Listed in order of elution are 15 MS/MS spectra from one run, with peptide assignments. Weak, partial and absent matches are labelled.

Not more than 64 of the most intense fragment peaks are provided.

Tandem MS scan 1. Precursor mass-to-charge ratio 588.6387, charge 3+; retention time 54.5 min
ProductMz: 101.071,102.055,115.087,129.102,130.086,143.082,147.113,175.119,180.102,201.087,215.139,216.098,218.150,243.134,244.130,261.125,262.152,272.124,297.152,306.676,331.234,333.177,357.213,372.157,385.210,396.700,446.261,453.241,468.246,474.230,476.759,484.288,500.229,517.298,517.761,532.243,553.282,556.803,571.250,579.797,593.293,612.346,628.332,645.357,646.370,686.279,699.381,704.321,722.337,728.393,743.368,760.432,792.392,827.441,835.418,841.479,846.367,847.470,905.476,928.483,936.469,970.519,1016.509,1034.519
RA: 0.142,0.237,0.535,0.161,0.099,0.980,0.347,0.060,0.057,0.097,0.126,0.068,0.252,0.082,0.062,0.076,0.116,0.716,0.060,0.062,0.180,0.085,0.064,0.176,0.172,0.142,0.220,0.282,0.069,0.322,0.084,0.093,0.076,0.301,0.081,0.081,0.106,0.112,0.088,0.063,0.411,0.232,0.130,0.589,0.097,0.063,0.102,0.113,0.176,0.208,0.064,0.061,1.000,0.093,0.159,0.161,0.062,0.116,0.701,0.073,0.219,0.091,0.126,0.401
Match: LRDVQSQTLEPYGEK isolated at M+1 [confident, 99%]
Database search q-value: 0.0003
Interpreted peaks: 593.29 is y5; 147.11 is y1; 102.06 is E immonium; 612.35 is b5; 936.47 is y8; 722.34 is y6; 129.10 is y1-H2O; 835.42 is y7; 101.07 is Q immonium; 704.32 is y6-H2O; 699.38 is b6; 130.09 is y1-NH3; 827.44 is b7; 484.29 is b4; 333.18 is y3; 928.48 is b8; 306.68 is b5^2; 297.15 is y5^2

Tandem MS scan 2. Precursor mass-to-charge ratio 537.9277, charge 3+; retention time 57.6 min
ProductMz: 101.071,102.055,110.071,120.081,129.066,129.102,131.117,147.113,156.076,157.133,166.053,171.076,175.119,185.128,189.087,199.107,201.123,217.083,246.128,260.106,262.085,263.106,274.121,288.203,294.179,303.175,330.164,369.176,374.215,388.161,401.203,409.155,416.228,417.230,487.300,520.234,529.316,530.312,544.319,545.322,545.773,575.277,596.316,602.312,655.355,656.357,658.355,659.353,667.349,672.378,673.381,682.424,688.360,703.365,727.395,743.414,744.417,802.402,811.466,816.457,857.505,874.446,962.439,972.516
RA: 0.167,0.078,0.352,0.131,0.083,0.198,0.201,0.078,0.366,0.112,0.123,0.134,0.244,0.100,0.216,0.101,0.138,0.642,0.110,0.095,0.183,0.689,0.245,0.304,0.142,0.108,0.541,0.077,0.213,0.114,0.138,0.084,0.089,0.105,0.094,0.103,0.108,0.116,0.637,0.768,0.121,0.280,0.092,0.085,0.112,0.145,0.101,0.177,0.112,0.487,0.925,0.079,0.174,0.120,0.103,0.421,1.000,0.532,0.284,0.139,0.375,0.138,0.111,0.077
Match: M(+15.99)NFITGQHAAALNAH [possible, 60%]
Interpreted peaks: 156.08 is y1; 110.07 is H immonium; 262.09 is b2; 101.07 is Q immonium; 120.08 is F immonium; 545.77 is y11^2; 667.35 is y7; 596.32 is y6; 602.31 is y12^2; 409.16 is b3

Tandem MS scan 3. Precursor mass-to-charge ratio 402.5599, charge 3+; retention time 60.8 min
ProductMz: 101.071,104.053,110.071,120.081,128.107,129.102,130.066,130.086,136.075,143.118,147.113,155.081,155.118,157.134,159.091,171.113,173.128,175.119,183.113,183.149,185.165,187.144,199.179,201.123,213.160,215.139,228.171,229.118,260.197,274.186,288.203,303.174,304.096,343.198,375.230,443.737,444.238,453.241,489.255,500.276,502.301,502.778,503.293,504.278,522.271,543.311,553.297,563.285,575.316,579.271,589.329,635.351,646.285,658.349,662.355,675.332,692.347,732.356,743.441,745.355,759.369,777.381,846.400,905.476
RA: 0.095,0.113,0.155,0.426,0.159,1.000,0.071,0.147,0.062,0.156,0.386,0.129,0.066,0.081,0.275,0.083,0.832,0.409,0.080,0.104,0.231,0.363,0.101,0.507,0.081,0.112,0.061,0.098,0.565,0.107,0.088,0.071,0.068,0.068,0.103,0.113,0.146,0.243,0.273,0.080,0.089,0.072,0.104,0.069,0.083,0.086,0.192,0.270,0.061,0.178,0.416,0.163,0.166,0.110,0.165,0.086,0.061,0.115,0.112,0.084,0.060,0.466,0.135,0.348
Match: VTVKDVGMDLK isolated at M+1 [confident, 99%]
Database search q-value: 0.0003
Interpreted peaks: 129.10 is y1-H2O; 173.13 is a2; 260.20 is y2; 201.12 is b2; 777.38 is y7; 147.11 is y1; 905.48 is y8; 563.29 is y5; 453.24 is y8^2; 553.30 is y10^2; 662.36 is y6; 130.09 is y1-NH3; 444.24 is y8-H2O^2; 104.05 is M immonium; 543.31 is b5; 183.11 is b2-H2O; 502.78 is y9^2; 304.10 is internal GMD; 343.20 is internal VKD; 759.37 is y7-H2O

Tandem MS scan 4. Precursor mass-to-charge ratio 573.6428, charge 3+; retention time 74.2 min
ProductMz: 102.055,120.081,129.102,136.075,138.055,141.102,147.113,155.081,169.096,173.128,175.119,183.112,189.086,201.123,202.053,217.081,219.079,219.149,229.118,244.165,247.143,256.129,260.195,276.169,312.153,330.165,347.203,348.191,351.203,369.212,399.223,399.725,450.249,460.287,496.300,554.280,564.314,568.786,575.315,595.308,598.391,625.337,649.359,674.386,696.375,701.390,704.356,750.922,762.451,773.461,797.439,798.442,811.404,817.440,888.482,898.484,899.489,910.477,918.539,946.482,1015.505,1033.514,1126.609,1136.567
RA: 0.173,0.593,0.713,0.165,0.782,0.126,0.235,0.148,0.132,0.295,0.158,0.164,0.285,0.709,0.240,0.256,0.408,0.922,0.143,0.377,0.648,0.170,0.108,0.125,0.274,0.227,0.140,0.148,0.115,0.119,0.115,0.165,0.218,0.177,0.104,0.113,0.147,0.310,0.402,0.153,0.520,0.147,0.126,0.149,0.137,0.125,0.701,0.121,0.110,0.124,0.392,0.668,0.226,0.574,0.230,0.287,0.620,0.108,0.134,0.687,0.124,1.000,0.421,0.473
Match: AM(+15.99)VFKPSENTPLGALK [probable, 90%]
Mass error: -0.4 ppm; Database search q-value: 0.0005
Interpreted peaks: 129.10 is y1-H2O; 120.08 is F immonium; 598.39 is y6; 1126.61 is y11; 219.08 is b2; 147.11 is y1; 102.06 is E immonium; 155.08 is b2-CH4SO; 701.39 is y13^2; 750.92 is y14^2; 260.20 is y2

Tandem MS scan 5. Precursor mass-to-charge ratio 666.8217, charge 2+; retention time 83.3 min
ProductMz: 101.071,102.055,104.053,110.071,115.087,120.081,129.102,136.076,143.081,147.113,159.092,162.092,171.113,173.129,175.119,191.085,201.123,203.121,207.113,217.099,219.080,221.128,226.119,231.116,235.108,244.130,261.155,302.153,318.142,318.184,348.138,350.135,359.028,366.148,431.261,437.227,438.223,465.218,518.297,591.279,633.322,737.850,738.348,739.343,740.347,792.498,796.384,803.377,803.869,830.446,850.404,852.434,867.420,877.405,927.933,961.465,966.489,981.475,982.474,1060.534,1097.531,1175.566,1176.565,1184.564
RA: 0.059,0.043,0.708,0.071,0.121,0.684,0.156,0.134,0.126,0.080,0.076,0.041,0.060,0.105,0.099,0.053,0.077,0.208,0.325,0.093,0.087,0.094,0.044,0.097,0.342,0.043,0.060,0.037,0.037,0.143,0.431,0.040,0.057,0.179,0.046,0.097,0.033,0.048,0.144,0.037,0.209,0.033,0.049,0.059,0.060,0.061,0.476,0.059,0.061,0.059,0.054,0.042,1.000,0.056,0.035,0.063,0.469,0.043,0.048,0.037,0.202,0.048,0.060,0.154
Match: FSMVAYDSLGNK isolated at M+1 [confident, 99%]
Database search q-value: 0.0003
Interpreted peaks: 867.42 is y8; 104.05 is M immonium; 120.08 is F immonium; 796.38 is y7; 966.49 is y9; 348.14 is b3-H2O; 235.11 is b2; 207.11 is a2; 633.32 is y6; 203.12 is internal MV-CO; 1097.53 is y10; 366.15 is b3; 129.10 is y1-H2O; 1184.56 is y11; 518.30 is y5; 136.08 is Y immonium; 173.13 is internal SL-CO; 231.12 is internal MV; 217.10 is b2-H2O; 219.08 is internal SM; 147.11 is y1; 201.12 is internal SL; 261.16 is y2; 171.11 is internal VA; 191.09 is internal SM-CO; 465.22 is b4; 431.26 is y4; 244.13 is y2-NH3; 350.14 is internal AYD; 302.15 is internal MVA

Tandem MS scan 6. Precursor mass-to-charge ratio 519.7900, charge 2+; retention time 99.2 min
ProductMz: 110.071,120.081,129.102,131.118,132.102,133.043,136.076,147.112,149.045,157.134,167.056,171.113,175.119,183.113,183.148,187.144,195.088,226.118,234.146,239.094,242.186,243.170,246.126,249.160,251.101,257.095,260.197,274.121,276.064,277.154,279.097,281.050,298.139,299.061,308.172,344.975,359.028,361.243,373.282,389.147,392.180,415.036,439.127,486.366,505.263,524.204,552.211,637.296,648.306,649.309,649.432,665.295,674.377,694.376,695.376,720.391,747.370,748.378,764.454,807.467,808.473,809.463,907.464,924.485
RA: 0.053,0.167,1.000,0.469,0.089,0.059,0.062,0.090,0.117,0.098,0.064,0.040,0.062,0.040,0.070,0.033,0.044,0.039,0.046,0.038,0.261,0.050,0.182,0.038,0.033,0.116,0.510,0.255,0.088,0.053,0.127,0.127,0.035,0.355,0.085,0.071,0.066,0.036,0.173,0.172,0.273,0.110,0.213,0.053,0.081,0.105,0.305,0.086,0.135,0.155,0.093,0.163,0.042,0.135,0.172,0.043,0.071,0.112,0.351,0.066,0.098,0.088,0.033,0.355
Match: LC(+57.02)DYILKL isolated at M+1 [confident, 99%]
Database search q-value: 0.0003
Interpreted peaks: 260.20 is y2; 924.49 is y7; 764.45 is y6; 552.21 is b4; 392.18 is internal DYI; 242.19 is y2-H2O; 274.12 is b2; 439.13 is internal C(+57.02)DY; 246.13 is a2; 373.28 is y3; 389.15 is b3; 665.30 is b5; 649.43 is y5; 132.10 is y1; 505.26 is internal DYIL; 136.08 is Y immonium; 133.04 is C(cam) immonium; 486.37 is y4; 243.17 is y2-NH3; 907.46 is y7-NH3

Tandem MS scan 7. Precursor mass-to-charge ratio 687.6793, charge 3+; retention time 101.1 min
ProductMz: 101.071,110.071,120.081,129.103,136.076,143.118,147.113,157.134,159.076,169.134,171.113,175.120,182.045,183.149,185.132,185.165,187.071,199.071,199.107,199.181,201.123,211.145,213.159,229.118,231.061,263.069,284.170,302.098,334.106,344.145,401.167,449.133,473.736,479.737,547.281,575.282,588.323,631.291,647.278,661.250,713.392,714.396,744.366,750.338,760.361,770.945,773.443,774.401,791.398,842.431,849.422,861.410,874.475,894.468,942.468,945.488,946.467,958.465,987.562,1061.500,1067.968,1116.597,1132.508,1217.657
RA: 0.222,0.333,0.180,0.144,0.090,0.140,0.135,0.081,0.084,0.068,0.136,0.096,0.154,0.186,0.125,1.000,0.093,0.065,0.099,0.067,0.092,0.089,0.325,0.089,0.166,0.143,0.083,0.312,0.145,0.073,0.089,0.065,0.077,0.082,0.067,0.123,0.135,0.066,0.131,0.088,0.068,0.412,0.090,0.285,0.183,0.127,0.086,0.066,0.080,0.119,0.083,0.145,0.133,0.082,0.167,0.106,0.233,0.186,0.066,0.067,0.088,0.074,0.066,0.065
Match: ADM(+15.99)DALPLTEITGKPWASK isolated at M+1 [probable, 90%]
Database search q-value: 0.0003
Interpreted peaks: 714.40 is y13^2; 334.11 is b3; 129.10 is y1-H2O; 147.11 is y1; 588.32 is y5; 874.48 is y8; 770.95 is y14^2; 187.07 is b2; 159.08 is a2; 1116.60 is y10; 987.56 is y9; 1217.66 is y11; 449.13 is b4

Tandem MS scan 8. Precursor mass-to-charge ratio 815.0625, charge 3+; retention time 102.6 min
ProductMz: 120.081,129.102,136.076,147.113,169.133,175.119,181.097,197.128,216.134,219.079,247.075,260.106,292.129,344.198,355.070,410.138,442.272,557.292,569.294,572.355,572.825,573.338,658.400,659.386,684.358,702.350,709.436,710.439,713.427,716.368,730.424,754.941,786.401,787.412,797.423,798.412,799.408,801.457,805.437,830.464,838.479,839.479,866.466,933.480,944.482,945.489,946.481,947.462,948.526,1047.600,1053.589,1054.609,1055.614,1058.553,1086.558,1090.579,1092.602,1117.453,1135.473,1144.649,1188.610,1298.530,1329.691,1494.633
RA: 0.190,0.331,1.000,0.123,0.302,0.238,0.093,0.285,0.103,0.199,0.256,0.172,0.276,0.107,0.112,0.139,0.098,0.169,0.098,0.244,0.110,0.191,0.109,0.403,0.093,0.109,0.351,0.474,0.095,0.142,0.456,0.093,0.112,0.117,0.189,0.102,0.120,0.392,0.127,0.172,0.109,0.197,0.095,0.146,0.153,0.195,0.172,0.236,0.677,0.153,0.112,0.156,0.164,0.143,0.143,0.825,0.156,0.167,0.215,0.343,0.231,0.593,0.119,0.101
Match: DGTC(+57.02)LRDESTYPVFAASGIAGVR isolated at M+1 [probable, 90%]
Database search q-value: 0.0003
Interpreted peaks: 136.08 is Y immonium; 948.53 is y10; 1298.53 is b11; 730.42 is y8; 659.39 is y7; 801.46 is y9; 1144.65 is y12; 572.36 is y6; 175.12 is y1; 1135.47 is b10; 120.08 is F immonium; 1117.45 is b10-H2O; 1047.60 is y11; 572.83 is y12^2; 344.20 is internal PVF; 1494.63 is b13

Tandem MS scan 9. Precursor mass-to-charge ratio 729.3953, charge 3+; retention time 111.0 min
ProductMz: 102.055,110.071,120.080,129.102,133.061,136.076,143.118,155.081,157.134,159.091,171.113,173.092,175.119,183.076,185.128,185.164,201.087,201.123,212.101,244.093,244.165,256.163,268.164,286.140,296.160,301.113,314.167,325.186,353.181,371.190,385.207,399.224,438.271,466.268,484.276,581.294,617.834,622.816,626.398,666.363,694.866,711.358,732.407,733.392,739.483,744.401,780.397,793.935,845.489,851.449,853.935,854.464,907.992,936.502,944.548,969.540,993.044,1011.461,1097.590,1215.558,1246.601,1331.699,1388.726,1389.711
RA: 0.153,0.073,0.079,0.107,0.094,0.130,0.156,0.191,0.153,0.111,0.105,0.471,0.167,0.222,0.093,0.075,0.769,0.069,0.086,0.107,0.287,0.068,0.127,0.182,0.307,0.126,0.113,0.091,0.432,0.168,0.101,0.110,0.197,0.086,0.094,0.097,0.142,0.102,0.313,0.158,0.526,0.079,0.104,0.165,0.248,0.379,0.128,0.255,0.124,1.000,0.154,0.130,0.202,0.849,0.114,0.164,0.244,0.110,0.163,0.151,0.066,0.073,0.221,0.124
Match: EALGIDVVGPHQDDLPLLQR isolated at M+1 [confident, 99%]
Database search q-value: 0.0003
Interpreted peaks: 851.45 is y15^2; 936.50 is y17^2; 201.09 is b2; 694.87 is y12^2; 173.09 is a2; 353.18 is b4-H2O; 744.40 is y13^2; 626.40 is y5; 296.16 is b3-H2O; 793.94 is y14^2; 739.48 is y6; 993.04 is y18^2; 183.08 is b2-H2O; 1388.73 is y12; 907.99 is y16^2; 155.08 is internal GP; 286.14 is internal GID; 371.19 is b4; 175.12 is y1; 969.54 is y8; 1097.59 is y9; 666.36 is y11^2; 143.12 is internal LG-CO; 102.06 is a1; 157.13 is internal AL-CO; 617.83 is y10^2; 854.46 is b9; 314.17 is b3; 399.22 is internal LGID; 244.09 is internal QD; 171.11 is internal LG; 385.21 is internal GIDV; 581.29 is b6-H2O; 484.28 is b5; 185.13 is internal AL; 466.27 is b5-H2O; 1331.70 is y11; 110.07 is H immonium; 256.16 is internal VVG

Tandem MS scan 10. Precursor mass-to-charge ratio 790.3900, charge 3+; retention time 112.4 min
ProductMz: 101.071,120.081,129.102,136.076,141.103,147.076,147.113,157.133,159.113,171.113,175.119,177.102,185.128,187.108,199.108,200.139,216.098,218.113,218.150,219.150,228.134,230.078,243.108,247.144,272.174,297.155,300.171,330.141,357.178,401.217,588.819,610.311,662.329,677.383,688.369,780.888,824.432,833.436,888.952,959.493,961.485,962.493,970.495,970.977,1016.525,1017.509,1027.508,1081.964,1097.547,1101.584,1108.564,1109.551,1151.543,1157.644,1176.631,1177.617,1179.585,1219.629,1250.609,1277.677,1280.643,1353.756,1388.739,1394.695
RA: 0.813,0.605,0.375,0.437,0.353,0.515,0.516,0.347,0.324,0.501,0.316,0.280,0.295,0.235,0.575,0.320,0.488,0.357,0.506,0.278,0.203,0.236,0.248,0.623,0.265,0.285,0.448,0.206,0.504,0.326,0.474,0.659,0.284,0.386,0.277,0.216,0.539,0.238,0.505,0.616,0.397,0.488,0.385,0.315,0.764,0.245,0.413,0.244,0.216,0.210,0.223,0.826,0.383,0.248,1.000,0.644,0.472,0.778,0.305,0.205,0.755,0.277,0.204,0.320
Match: VSQNYEASTSTVNHFLQMLAK isolated at M+1 [probable, 90%]
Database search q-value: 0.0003
Interpreted peaks: 101.07 is Q immonium; 120.08 is F immonium; 824.43 is y15^2; 147.11 is y1; 218.15 is y2; 888.95 is y16^2; 136.08 is Y immonium; 1027.51 is y18^2; 961.49 is y17-H2O^2; 970.50 is y17^2; 129.10 is y1-H2O; 159.11 is a2; 200.14 is y2-H2O; 297.16 is b3-H2O; 187.11 is b2; 1101.58 is y9; 330.14 is internal SQN; 1388.74 is y12

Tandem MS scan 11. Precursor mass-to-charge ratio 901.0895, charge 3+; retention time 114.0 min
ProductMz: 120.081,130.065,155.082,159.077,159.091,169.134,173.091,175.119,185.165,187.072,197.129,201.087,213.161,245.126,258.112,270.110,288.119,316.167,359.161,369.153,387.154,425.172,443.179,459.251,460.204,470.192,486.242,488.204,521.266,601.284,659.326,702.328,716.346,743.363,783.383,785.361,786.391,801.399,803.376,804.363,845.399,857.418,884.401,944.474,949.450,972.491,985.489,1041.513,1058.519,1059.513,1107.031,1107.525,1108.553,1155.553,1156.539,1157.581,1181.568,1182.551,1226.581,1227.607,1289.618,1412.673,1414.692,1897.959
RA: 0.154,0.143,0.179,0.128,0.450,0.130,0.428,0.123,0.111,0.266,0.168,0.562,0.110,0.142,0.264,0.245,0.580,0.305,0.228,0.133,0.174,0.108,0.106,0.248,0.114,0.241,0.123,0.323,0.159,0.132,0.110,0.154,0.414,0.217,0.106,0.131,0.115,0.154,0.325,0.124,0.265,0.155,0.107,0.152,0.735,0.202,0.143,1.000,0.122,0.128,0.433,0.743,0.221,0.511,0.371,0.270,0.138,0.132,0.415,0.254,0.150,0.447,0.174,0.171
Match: AEGETPFAPGMTVWANPVEGAEHRF isolated at M+1 [confident, 99%]
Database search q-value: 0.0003
Interpreted peaks: 1041.51 is y9; 1107.53 is y20^2+i; 949.45 is y17^2; 288.12 is internal GET; 201.09 is b2; 1155.55 is y10; 159.09 is W immonium; 1412.67 is y12; 1107.03 is y20^2; 173.09 is a2; 1226.58 is y11; 716.35 is y6; 488.20 is b5; 316.17 is internal PFA; 187.07 is internal EG; 845.40 is y7; 258.11 is b3; 459.25 is y3; 270.11 is internal GET-H2O; 470.19 is b5-H2O; 155.08 is internal PG; 387.15 is b4; 197.13 is internal PV; 521.27 is y9^2; 120.08 is F immonium; 944.47 is y8; 601.28 is internal PFAPGM; 785.36 is b8-H2O; 169.13 is internal PV-CO; 159.08 is internal EG-CO; 486.24 is internal PGMTV; 1058.52 is y19^2; 460.20 is a5; 659.33 is y5

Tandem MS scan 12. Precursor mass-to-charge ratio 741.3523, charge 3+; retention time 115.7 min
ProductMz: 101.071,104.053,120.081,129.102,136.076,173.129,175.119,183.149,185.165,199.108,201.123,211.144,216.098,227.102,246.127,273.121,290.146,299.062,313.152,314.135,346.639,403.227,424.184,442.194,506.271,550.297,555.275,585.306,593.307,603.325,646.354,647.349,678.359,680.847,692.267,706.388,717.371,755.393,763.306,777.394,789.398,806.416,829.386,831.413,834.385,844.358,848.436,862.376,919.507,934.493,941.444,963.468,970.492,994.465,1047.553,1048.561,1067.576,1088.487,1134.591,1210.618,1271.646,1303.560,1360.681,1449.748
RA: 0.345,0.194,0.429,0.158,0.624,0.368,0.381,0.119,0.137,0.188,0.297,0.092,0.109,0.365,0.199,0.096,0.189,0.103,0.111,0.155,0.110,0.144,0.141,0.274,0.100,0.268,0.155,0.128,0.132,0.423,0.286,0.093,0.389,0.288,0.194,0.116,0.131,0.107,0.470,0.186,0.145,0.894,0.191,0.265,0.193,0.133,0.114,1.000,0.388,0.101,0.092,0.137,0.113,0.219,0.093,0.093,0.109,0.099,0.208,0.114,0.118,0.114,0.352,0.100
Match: TPIWSPM(+15.99)AQTEDAMSALEAR isolated at M+1 [probable, 90%]
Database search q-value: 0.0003
Interpreted peaks: 862.38 is y16^2; 175.12 is y1; 101.07 is Q immonium; 646.35 is y6; 831.41 is y8-NH3; 104.05 is M immonium; 829.39 is b7; 199.11 is b2; 777.39 is y7; 963.47 is y9; 585.31 is b5; 848.44 is y8
Probably co-isolated: PADGFM(+15.99)GAVPESQIQQFIDR/3 at m/z 741.36, with 290.15 is y2; 550.30 is y4; 678.36 is y5; 692.27 is b7; 763.31 is b8; 806.42 is y6; 919.51 is y7; 1047.55 is y8; 1134.59 is y9; 1303.56 is b13; 1360.68 is y11

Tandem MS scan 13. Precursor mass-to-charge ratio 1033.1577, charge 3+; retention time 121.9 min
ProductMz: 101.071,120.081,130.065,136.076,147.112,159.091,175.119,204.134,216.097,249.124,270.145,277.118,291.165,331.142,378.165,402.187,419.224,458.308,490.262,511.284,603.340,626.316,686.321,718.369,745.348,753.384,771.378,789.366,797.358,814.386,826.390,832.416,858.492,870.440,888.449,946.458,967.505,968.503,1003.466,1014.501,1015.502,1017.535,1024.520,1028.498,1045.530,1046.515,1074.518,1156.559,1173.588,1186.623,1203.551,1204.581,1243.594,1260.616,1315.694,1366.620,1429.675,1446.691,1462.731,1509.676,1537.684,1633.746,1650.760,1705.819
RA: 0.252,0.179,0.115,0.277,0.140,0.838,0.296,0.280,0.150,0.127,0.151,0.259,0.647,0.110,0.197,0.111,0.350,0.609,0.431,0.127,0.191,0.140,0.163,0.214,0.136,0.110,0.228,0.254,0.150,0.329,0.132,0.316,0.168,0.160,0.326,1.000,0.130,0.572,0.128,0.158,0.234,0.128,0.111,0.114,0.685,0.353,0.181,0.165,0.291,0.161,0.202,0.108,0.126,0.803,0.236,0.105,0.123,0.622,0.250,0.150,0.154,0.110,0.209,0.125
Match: FETPNSLVDAEYNGIWSQVNNDLAQSGK isolated at M+1 [probable, 95%]
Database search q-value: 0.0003
Interpreted peaks: 946.46 is y9; 159.09 is W immonium; 1260.62 is y12; 1045.53 is y10; 291.17 is y3; 1446.69 is y13; 490.26 is y5; 1046.52 is a10; 419.22 is y4; 888.45 is b8; 832.42 is y8; 1173.59 is y11; 204.13 is y2; 136.08 is Y immonium; 277.12 is b2; 789.37 is b7; 101.07 is Q immonium; 771.38 is b7-H2O; 718.37 is y7; 1650.76 is b15; 1203.55 is b11; 378.17 is b3; 603.34 is y6; 1074.52 is b10; 120.08 is F immonium; 1156.56 is y11-NH3; 870.44 is b8-H2O; 1537.68 is b14; 216.10 is internal SQ; 1509.68 is a14; 147.11 is y1; 626.32 is internal PNSLVD; 1003.47 is b9; 249.12 is a2; 511.28 is internal PNSLV; 1243.59 is y12-NH3; 1429.68 is y13-NH3; 1028.50 is y10-NH3; 1633.75 is b15-NH3; 1366.62 is b12

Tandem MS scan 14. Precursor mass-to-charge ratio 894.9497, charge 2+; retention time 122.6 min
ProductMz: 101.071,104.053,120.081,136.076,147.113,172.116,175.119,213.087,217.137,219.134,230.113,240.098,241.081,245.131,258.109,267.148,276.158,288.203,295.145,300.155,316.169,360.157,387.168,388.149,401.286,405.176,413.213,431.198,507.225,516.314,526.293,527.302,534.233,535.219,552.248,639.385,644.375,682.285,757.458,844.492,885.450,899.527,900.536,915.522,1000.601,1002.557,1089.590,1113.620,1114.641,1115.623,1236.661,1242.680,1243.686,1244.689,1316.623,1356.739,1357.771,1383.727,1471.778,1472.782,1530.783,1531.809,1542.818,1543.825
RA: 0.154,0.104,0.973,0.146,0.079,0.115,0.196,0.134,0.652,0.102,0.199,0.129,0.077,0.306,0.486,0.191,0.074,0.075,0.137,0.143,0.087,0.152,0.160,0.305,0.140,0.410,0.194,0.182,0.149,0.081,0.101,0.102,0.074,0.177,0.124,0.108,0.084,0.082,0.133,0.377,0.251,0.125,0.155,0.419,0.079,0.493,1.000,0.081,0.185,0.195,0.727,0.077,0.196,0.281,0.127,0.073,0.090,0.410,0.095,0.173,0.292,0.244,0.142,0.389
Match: QEFFFSSASLQDILR isolated at M+1 [confident, 99%]
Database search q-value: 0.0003
Interpreted peaks: 1089.59 is y10; 120.08 is F immonium; 1236.66 is y11; 1002.56 is y9; 258.11 is b2; 915.52 is y8; 405.18 is b3; 1383.73 is y12; 844.49 is y7; 388.15 is b3-NH3; 1530.78 is y13; 885.45 is p-H2O^2; 230.11 is a2; 175.12 is y1; 267.15 is internal FF-CO; 535.22 is b4-NH3; 387.17 is b3-H2O; 101.07 is a1; 401.29 is y3; 295.15 is internal FF; 757.46 is y6; 240.10 is b2-H2O; 552.25 is b4; 644.38 is y5; 682.29 is b5-NH3; 516.31 is y4; 241.08 is b2-NH3; 288.20 is y2; 534.23 is b4-H2O

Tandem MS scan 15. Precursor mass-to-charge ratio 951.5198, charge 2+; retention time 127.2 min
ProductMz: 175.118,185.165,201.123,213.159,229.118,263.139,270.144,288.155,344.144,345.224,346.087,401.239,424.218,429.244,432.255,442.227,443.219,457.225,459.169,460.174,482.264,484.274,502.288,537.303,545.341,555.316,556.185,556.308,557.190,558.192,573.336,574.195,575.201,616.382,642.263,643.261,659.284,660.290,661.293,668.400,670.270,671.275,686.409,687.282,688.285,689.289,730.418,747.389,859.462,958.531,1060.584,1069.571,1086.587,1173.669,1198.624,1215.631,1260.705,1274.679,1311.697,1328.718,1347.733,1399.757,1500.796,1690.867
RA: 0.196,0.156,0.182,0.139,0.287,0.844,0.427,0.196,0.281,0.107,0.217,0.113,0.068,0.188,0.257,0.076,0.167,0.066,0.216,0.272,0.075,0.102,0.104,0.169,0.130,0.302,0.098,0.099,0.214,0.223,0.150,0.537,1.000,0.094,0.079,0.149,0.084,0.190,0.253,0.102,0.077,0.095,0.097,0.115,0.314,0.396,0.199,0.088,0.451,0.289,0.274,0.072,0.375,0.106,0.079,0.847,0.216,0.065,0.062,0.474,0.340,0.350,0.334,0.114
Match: STVLTAIEQVENALSAVR isolated at M+1 [confident, 99%]
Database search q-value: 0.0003
Interpreted peaks: 1215.63 is y11; 1328.72 is y12; 859.46 is y8; 270.14 is b3-H2O; 1086.59 is y10; 1399.76 is y13; 1500.80 is y14; 555.32 is b6-H2O; 958.53 is y9; 432.26 is y4; 730.42 is y7; 175.12 is y1; 288.16 is b3; 545.34 is y5; 401.24 is b4; 345.22 is y3; 502.29 is b5; 484.27 is b5-H2O; 668.40 is b7-H2O; 686.41 is b7; 616.38 is y6; 442.23 is internal AIEQ; 1069.57 is y10-NH3; 1311.70 is y12-NH3

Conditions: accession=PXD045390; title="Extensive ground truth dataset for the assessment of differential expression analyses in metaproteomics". The protease here was trypsin. Fragmentation: HCD; instrument: Orbitrap Exploris 480.